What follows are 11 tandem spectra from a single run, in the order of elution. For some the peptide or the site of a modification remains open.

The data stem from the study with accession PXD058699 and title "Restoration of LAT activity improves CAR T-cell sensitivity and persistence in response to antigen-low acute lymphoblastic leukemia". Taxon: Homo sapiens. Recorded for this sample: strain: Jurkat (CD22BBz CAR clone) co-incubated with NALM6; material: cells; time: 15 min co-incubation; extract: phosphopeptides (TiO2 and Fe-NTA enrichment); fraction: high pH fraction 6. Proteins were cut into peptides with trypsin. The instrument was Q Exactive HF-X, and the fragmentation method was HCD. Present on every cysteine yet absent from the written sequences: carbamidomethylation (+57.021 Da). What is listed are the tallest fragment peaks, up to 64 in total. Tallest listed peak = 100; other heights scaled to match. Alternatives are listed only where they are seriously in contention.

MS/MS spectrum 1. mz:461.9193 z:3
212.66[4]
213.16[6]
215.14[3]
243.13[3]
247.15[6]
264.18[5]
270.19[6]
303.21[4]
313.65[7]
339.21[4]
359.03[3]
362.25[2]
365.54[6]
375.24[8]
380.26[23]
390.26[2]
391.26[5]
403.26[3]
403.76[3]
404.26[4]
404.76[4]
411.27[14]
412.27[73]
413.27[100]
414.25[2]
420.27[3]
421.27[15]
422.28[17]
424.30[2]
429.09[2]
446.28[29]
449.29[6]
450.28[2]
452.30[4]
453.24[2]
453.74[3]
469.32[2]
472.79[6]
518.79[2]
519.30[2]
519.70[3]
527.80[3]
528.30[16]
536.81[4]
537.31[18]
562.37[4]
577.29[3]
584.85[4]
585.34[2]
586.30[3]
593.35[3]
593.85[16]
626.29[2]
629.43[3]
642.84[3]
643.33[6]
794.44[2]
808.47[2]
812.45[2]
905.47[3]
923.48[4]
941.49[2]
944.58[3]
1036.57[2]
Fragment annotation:
ion	m/z
y9^2+	586.30
y10^2+ +L	642.84
b2 +VL	213.16
y5-98	629.43
y8-98	944.58
y8-98^2+	472.79
y9-98^2+	537.31
y9-18^2+	577.29
y10-98^2+	593.85
Leading candidate: VLESLDR[+6.0201]S[+79.9663]K[+4.0251]DK[+4.0251] - 60% / VLES[+79.9663]LDR[+6.0201]SK[+4.0251]DK[+4.0251] - 20%
Same sequence; the site is what is uncertain.

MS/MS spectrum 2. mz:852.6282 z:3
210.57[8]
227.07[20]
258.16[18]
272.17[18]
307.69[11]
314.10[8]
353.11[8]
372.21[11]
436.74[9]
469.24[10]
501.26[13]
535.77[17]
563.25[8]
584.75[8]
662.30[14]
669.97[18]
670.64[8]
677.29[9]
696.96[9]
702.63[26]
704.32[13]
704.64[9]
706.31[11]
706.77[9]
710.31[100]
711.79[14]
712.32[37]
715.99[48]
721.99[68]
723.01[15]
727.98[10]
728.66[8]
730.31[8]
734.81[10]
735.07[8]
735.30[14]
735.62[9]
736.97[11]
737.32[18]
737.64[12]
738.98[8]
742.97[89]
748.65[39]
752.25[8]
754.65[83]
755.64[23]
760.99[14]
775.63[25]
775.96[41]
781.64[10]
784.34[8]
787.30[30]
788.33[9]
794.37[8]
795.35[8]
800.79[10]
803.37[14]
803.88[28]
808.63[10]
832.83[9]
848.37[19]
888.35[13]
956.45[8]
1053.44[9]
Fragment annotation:
ion	m/z
y2 +PR	272.17
y4^2+ +SR	258.16
y5^2+ +V	307.69
y6^2+ +E	372.21
y7^2+ +E	436.74
y8^2+ +E	501.26
y9^2+ +S[+79.9663]	584.75
y9-98^2+	535.77
b5-98	469.24
b7-98	712.32
Leading candidate: SS[+79.9663]PSKENES[+79.9663]S[+79.9663]DS[+79.9663]EEEVSRPR - 20% / S[+79.9663]S[+79.9663]PS[+79.9663]KENESSDS[+79.9663]EEEVSRPR - 15% / SS[+79.9663]PS[+79.9663]KENES[+79.9663]SDS[+79.9663]EEEVSRPR - 10% / SSPS[+79.9663]KENES[+79.9663]S[+79.9663]DS[+79.9663]EEEVSRPR - 10%
Same sequence; the site is what is uncertain.

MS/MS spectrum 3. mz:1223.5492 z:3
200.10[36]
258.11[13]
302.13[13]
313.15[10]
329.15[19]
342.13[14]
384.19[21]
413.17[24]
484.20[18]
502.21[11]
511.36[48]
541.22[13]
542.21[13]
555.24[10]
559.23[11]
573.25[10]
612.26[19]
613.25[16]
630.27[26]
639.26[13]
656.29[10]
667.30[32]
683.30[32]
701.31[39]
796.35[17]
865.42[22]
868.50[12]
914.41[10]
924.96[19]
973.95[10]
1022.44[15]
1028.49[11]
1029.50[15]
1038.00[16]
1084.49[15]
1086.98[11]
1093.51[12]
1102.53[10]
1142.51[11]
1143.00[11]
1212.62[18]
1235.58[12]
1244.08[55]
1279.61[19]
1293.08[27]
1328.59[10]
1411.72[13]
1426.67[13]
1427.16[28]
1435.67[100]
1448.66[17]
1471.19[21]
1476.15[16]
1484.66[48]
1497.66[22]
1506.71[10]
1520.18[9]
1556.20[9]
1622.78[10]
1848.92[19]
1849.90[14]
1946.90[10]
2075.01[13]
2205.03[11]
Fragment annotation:
ion	m/z
y4	511.36
y10	1212.62
y12 +AQ	1411.72
y17	1946.90
y17^2+	973.95
y23^2+	1293.08
y24^2+ +A	1328.59
y27^2+ +PSQ	1484.66
y28^2+ +A	1520.18
b2 +AQ	200.10
b3 +E	329.15
b5 +TE	559.23
b6 +A	630.27
b7 +A	701.31
b11	1084.49
y17-98	1848.92
y17-98^2+	924.96
y19-98	2075.01
y19-98^2+	1038.00
y20-98^2+	1102.53
y20-18^2+	1142.51
y20-17^2+	1143.00
y23-98^2+	1244.08
y24-98^2+	1279.61
y27-98^2+	1435.67
y27-17^2+	1476.15
y28-98^2+	1471.19
y29-98^2+	1506.71
b4-17	413.17
b5-18	541.22
b5-17	542.21
b6-18	612.26
b7-18	683.30
QE internal	258.11
TEA internal	302.13
PSQ internal	313.15
DEP internal	342.13
APSQ internal	384.19
PADEPE internal	639.26
Leading candidate: AQETEAAPSQAPADEPEPES[+79.9663]AAAQSQENQDTR[+6.0201]PK[+4.0251] - 90%
Formula: C139[13C]6H225[2H]4N44O65P
Calculated mass: 3667.6156 Da
Bond coverage: 11 of 33

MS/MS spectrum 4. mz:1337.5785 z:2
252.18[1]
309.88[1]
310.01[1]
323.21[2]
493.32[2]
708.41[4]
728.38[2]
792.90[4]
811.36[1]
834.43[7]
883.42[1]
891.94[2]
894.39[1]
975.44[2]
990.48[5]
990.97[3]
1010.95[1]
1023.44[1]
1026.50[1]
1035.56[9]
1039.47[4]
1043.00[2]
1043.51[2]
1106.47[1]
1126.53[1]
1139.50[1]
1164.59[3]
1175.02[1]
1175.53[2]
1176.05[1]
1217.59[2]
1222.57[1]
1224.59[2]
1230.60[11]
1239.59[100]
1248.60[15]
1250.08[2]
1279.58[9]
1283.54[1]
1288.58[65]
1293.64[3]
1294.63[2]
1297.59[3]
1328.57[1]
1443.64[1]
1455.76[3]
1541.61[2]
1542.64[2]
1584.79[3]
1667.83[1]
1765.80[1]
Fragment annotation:
ion	m/z
y2 +AR[+6.0201]	252.18
y3 +A	323.21
y5 +GL	493.32
y7 +SQ	708.41
y10 +PTE	1035.56
y11 +E	1164.59
y12 +E	1293.64
y13 +R[+6.0201]	1455.76
y13^2+	728.38
y14 +E	1584.79
y14^2+	792.90
y15 +T[+79.9663]	1765.80
y15^2+	883.42
y15-98	1667.83
y15-98^2+	834.43
y16-98^2+	891.94
y17-98^2+	975.44
y18-98^2+	1010.95
y19-98^2+	1039.47
y21-98^2+	1139.50
y22-98^2+	1175.02
b10-98	811.36
b13-98	1283.54
b15-98	1541.61
p-98^2+	1288.58
p-18^2+	1328.57
y22-98^2+ M+1	1175.53
Leading candidate: GAVAAEGAS[+79.9663]DT[+79.9663]ER[+6.0201]EEPTESQGLAAR[+6.0201] - 99%
Formula: C88[13C]12H166N32O49P2
Calculated mass: 2673.1359 Da
Bond coverage: 10 of 24

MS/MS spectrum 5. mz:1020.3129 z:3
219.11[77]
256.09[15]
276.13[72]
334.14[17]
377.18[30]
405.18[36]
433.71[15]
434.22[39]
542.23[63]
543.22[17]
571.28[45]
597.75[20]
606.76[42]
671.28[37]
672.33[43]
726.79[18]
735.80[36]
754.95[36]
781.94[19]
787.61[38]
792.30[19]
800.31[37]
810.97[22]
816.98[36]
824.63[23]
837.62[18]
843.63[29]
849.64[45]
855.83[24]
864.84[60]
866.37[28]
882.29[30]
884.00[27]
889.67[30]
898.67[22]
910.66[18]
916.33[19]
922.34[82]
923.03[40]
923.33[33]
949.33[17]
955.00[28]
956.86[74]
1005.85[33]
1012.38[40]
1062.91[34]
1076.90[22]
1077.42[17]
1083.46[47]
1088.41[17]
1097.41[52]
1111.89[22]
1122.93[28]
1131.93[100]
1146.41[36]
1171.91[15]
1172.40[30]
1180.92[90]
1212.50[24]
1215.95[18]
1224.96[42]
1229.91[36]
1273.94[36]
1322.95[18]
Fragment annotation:
ion	m/z
y3 +CVR	434.22
y4 +H	571.28
y5 +T	672.33
y7^2+ +GH	433.71
y9 +GC	1083.46
y9^2+	542.23
y10 +E	1212.50
y10^2+	606.76
y11^2+ +E	671.28
y12^2+ +E	735.80
y13^2+ +E	800.31
y14^2+ +E	864.84
y16^2+ +S[+79.9663]D	1005.85
b2 +AF	219.11
b3 +G	276.13
b4 +E	405.18
y10-18^2+	597.75
y12-18^2+	726.79
y14-18^2+	855.83
y16-98^2+	956.86
y18-98^2+	1111.89
a4	377.18
FGE internal	334.14
Leading candidate: AFGES[+79.9663]S[+79.9663]T[+79.9663]ES[+79.9663]DEEEEEGCGHTHCVR - 98%
Formula: C107H163N33O60P4S2
Calculated mass: 3057.9110 Da
Bond coverage: 14 of 23

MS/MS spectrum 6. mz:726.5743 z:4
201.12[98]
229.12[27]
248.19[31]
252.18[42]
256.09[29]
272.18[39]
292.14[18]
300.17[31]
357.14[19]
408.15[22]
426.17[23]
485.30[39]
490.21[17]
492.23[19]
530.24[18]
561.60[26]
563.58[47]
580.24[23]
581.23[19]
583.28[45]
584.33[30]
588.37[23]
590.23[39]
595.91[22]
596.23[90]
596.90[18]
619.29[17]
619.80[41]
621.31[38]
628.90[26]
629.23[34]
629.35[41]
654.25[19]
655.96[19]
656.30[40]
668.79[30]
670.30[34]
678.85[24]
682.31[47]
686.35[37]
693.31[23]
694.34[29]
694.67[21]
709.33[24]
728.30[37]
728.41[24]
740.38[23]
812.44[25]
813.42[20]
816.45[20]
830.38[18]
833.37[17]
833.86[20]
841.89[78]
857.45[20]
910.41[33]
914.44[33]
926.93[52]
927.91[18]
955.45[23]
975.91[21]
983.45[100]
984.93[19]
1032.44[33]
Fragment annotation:
ion	m/z
y2 +PK[+4.0251]	248.19
y5 +PAS[+79.9663]	583.28
y5^2+	292.14
y6 +S	670.30
y9 +DLG	955.45
b2 +LW	300.17
b18^2+	1032.44
b23^3+	830.38
y5-98	485.30
y7-98	629.35
y7-18	709.33
y9-98	857.45
y13-18^2+	693.31
b8-17	914.44
b15-98^2+	841.89
b18-98^2+	983.45
a2	272.18
Leading candidate: LWQGHHATESEHSLS[+79.9663]PADLGSPAS[+79.9663]PK[+4.0251] - 65% / LWQGHHATESEHS[+79.9663]LSPADLGSPAS[+79.9663]PK[+4.0251] - 15% / LWQGHHATES[+79.9663]EHSLSPADLGSPAS[+79.9663]PK[+4.0251] - 10%
Same sequence; the site is what is uncertain.

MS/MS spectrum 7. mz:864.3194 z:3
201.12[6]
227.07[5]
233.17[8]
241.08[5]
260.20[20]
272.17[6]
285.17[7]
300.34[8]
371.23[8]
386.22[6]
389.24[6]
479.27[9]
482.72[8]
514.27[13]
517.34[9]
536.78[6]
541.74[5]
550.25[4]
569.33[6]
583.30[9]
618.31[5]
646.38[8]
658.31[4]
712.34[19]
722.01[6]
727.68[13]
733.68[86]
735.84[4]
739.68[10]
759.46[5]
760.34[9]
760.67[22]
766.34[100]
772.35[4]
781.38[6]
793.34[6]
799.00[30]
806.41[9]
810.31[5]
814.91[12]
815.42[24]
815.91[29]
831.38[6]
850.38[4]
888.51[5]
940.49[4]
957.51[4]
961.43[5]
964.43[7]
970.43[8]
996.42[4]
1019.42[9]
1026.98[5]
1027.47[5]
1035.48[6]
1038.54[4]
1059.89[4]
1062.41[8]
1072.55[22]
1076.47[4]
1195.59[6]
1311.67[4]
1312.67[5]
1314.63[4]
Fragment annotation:
ion	m/z
y2 +IK	260.20
y3 +E	389.24
y4 +K	517.34
y5 +E	646.38
y6 +L	759.46
y7 +E	888.51
b2 +RQ	285.17
b3 +T	386.22
b4 +Q	514.27
b6 +S[+79.9663]E	810.31
y3-18	371.23
y8-98^2+	479.27
y9-98	1072.55
y9-98^2+	536.78
y10-98^2+	618.31
b5-98	583.30
b6-98	712.34
Leading candidate: RQTQS[+79.9663]ES[+79.9663]S[+79.9663]NYDS[+79.9663]ELEKEIK - 90%
Formula: C93H155N27O51P4
Calculated mass: 2589.9316 Da
Bond coverage: 10 of 18

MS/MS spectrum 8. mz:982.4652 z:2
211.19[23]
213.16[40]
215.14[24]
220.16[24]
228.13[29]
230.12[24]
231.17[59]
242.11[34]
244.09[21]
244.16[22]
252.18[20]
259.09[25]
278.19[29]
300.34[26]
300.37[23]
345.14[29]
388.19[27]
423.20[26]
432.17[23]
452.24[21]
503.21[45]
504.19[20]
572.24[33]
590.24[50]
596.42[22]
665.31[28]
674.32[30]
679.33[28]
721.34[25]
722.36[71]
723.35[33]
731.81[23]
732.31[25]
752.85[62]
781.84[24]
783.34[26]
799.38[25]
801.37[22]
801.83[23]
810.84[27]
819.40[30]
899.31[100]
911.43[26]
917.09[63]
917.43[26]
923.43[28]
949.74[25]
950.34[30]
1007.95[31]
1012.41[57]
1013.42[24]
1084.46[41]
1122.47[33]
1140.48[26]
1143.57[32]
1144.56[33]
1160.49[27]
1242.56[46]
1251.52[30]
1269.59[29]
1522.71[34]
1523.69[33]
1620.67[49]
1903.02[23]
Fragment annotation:
ion	m/z
y2 +VI	231.17
y11	1242.56
b4	388.19
b5 +D	503.21
b6 +S	590.24
b7 +K[+4.0251]	722.36
b15	1620.67
b15^2+	810.84
y2-18	213.16
y12-17^2+	679.33
b3-18	242.11
b6-18	572.24
b12-98	1143.57
b15-98	1522.71
b15-18^2+	801.83
TQD internal	345.14
STQD internal	432.17
b12-98 M+1	1144.56
Leading candidate: ASTQDSK[+4.0251]PPGTS[+79.9663]SYEIVI - 25% / ASTQDSK[+4.0251]PPGT[+79.9663]SSYEIVI - 25% / ASTQDSK[+4.0251]PPGTSS[+79.9663]YEIVI - 25% / ASTQDSK[+4.0251]PPGTSSY[+79.9663]EIVI - 10%
Same sequence; the site is what is uncertain.

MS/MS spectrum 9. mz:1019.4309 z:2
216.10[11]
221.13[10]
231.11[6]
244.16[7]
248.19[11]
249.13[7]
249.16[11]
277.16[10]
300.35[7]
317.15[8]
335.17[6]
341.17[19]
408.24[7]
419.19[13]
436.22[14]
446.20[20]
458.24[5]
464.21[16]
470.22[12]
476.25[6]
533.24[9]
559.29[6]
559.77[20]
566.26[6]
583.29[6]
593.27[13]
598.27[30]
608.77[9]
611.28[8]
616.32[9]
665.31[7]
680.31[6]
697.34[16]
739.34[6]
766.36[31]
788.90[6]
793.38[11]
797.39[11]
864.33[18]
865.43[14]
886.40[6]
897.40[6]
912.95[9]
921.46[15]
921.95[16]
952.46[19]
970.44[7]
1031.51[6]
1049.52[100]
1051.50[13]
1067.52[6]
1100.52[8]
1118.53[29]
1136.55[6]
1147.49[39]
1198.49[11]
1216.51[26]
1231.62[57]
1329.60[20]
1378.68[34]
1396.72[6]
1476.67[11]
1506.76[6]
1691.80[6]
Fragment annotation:
ion	m/z
y2 +CR[+6.0201]	341.17
y3 +E	470.22
y4 +Q	598.27
y5 +V	697.34
y6 +S[+79.9663]	864.33
y9 +PSV	1147.49
b2 +FT	249.13
b5 +SGA	464.21
b6 +F	611.28
y5-17	680.31
y6-98	766.36
y7-98	865.43
y8-98	952.46
y9-98	1049.52
y10-98	1216.51
y10-98^2+	608.77
y11-98	1329.60
y11-98^2+	665.31
y12-98	1476.67
b2-18	231.11
b5-18	446.20
b6-18	593.27
b8-98	793.38
a2	221.13
a5	436.22
a6	583.29
p-98^2+	970.44
SGA internal	216.10
TSGA internal	317.15
Leading candidate: FTSGAFLS[+79.9663]PSVS[+79.9663]VQECR[+6.0201] - 99%
Formula: C75[13C]6H128N22O33P2S
Calculated mass: 2036.8411 Da
Bond coverage: 9 of 16

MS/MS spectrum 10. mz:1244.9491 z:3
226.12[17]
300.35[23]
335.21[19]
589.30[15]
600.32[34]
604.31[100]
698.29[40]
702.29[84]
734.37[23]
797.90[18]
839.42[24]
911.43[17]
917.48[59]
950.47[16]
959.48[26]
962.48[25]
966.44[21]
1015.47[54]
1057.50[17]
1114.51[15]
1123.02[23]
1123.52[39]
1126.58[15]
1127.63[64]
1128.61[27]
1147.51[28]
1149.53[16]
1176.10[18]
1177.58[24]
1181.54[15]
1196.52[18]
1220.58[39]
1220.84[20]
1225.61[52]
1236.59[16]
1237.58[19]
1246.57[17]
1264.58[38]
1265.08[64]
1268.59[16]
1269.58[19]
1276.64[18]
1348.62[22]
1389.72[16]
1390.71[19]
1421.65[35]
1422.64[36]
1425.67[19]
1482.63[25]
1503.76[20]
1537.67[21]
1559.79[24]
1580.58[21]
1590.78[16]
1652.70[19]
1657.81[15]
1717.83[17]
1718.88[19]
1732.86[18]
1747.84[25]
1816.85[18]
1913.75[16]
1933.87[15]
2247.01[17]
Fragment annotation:
ion	m/z
y8	1015.47
y10 +PL	1225.61
y14	1657.81
b13	1177.58
b13^2+	589.30
b14 +V	1276.64
b15 +L	1389.72
b16 +N	1503.76
b17 +S	1590.78
b19 +AA	1732.86
b21^2+ +NA	959.48
b35^2+	1717.83
y8-98	917.48
y10-98	1127.63
y10-18^2+	604.31
y14-98	1559.79
y23-17^2+	1220.58
b21-18^2+	950.47
PAG internal	226.12
Leading candidate: VGGTK[+4.0251]PAGGDFGEVLNSAANASATTTEPLPEK[+4.0251]TQES[+79.9663]L - 75% / VGGTK[+4.0251]PAGGDFGEVLNSAANASATTTEPLPEK[+4.0251]T[+79.9663]QESL - 15%
Same sequence; the site is what is uncertain.

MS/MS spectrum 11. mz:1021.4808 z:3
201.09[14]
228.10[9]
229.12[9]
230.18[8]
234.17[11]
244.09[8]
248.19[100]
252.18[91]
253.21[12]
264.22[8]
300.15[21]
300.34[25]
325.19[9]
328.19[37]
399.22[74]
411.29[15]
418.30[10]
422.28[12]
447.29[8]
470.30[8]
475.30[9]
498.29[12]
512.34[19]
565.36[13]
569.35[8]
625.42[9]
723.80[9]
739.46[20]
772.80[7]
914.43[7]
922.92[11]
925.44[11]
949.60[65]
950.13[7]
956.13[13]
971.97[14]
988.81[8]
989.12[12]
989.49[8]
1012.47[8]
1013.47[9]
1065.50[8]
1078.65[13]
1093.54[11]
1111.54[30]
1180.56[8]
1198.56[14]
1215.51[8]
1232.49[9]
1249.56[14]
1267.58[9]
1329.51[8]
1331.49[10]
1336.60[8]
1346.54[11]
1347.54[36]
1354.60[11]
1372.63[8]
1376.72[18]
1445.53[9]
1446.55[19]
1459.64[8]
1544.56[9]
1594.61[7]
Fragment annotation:
ion	m/z
y2 +IK[+4.0251]	264.22
y3 +F	411.29
y4 +T	512.34
y5 +L	625.42
y6 +N	739.46
y8 +PL	949.60
y8^2+	475.30
y9 +E	1078.65
b9	925.44
b10 +S	1012.47
b11 +V	1111.54
b12 +S	1198.56
b14 +SS	1372.63
b15 +S	1459.64
y12-98	1376.72
b3-18	228.10
b11-18	1093.54
b12-18	1180.56
b13-18	1267.58
b14-18	1354.60
p-98^3+	988.81
PLN internal	325.19
b10 M+1	1013.47
Leading candidate: ASSISLDHNSVSSSSENS[+79.9663]DEPLNLTFIK[+4.0251] - 95%
Formula: C125H197[2H]4N34O53P
Calculated mass: 3061.4067 Da
Bond coverage: 13 of 27